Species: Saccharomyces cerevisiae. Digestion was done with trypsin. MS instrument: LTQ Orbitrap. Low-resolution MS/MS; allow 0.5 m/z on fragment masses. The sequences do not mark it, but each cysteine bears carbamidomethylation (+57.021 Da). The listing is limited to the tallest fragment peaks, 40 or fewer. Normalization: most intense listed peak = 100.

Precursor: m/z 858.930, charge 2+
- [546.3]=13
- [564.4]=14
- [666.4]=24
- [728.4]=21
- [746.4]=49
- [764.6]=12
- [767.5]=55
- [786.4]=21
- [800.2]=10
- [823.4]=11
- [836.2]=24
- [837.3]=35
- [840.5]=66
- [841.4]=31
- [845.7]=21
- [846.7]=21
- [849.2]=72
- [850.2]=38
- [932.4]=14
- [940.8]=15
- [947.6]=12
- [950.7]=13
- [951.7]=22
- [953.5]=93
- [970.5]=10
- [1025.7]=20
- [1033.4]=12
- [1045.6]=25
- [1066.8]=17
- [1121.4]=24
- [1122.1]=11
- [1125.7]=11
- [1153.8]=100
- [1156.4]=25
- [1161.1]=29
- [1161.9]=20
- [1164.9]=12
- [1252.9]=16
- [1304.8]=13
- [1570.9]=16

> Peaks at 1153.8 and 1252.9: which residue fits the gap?
A residue mass of 99.1, that of valine (V), matches the observed gap of 99.1.

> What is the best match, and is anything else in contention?
TESFVSLWTNYLEK
Confidence: very strong, 99%
Next best: nothing close

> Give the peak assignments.
1153.8 y9, 953.5 y7, 767.5 y6, 746.4 b7-H2O, 666.4 y5, 1066.8 y8, 1570.9 b13, 1252.9 y10, 564.4 b5, 546.3 b5-H2O, 950.7 b8, 764.6 b7

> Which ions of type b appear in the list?
b5, b7, b8 and b13.

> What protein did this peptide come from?
GRIP domain-containing protein RUD3 (RUD3, Q12234), residues 466 to 479.

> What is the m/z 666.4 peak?
Assignment for m/z 666.4: y5, i.e. the last 5 residues (NYLEK), charge 1+.

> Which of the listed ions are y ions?
y5, y6, y7, y8, y9 and y10.